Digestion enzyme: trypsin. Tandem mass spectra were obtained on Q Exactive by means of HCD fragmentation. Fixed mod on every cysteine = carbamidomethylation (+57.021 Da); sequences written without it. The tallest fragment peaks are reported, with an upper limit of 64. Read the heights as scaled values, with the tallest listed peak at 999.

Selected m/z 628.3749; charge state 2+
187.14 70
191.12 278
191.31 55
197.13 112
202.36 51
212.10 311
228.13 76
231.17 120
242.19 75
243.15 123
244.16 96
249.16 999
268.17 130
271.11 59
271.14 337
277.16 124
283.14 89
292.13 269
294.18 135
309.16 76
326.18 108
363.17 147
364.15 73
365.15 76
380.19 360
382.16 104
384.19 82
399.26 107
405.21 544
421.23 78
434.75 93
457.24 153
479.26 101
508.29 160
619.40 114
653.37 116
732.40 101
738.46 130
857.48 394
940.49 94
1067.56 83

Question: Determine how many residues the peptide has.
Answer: 11 residues in total.

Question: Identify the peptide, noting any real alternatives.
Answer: IYQLKPNPAVL - almost certain

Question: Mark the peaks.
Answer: 231.17 (y2+) | 399.26 (y4+) | 738.46 (y7+) | 277.16 (b2+) | 405.21 (b3+) | 857.48 (b7+) | 249.16 (a2+) | 268.17 (internal PAV) | 283.14 (internal NPA) | 309.16 (internal PNP) | 380.19 (internal PNPA) | 479.26 (internal PNPAV)

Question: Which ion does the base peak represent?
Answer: It is a2+ at m/z 249.16: the first 2 residues (IY), charge 1+, minus CO.

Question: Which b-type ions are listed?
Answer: b2, b3 and b7.

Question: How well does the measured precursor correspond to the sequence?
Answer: m/z (calc) = 628.3741; error = +1.3 ppm.

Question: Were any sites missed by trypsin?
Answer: None were missed.